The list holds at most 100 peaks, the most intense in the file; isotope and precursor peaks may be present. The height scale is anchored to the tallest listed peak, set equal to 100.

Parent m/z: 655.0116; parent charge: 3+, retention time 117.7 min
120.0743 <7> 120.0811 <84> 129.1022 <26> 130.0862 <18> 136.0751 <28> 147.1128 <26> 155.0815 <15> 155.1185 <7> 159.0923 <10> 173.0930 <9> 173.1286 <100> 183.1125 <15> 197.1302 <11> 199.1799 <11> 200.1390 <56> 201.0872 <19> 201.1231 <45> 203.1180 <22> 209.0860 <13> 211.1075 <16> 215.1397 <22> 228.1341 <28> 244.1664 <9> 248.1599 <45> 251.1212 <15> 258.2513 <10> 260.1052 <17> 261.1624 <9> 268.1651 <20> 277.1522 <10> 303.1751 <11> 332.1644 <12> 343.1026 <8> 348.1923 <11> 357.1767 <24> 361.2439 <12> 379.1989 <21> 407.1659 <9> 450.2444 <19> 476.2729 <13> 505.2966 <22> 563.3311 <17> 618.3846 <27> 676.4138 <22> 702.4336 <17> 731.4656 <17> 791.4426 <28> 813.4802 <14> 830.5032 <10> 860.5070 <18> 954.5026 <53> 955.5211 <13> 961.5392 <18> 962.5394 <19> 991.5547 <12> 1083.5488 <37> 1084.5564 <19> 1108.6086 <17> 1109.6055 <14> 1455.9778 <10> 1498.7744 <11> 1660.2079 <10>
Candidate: EAITMVVNNMELLSAVTK
Reliability: fairly high
Explained intensity: 23% | Bonds covered: 8 of 17 | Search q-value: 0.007 | Observed mass: 1962.013 Da | Order not fixed by the main ion series: E1-A2, I3-N9, S14-V16
Ion assignments:
- 201.1231: y4-NH3²⁺
- 248.1599: y2
- 618.3846: y6
- 147.1128: y1
- 129.1022: y1-H2O
- 505.2966: y5
- 201.0872: b2
- 130.0862: y1-NH3
- 860.5070: y8
- 731.4656: y7
- 991.5547: y9
- 332.1644: int. TMV
- 173.0930: a2
Likely also present: NLEYDLIFAGR, 2+, precursor 655.84. Ions: b2 228.1341, y3 303.1751, b3 357.1767, y4 450.2444, y5 563.3311, y6 676.4138, y7 791.4426, y8 954.5026, y9 1083.5488

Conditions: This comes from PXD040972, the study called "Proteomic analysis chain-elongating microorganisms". Sample conditions: organism: Clostridium kluyveri-dominated enrichment culture; material: cell pellet; medium: mineral medium. Peptides were produced with trypsin as the protease. Fragmentation was carried out by HCD, with Q Exactive as the instrument.